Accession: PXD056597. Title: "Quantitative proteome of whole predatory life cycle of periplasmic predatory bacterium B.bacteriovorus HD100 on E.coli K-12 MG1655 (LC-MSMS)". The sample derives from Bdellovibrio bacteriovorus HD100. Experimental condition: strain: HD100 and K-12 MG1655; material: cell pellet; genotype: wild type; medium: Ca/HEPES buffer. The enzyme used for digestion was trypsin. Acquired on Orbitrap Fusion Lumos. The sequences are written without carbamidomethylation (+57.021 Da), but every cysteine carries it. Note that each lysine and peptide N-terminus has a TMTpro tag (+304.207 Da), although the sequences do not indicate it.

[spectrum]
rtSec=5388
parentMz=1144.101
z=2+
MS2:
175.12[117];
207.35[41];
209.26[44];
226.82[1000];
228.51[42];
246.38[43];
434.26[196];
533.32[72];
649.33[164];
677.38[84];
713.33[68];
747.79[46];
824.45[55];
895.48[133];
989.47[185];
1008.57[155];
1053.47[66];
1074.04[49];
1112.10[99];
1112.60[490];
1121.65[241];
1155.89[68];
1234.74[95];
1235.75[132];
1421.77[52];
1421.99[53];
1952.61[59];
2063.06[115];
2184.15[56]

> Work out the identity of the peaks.
- y1, 175.12
- b1, 434.26
- b2, 533.32
- y5-64, 649.33
- b4, 677.38
- y5, 713.33
- b5, 824.45
- b6, 895.48
- y8-64, 989.47
- b7, 1008.57
- y8, 1053.47
- p-64^2, 1112.10
- b8, 1121.65
- b9, 1234.74
- b9 13C, 1235.75

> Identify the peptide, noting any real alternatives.
1. EVGSFALLIPQDLYM(ox)DR (confidence 0.99)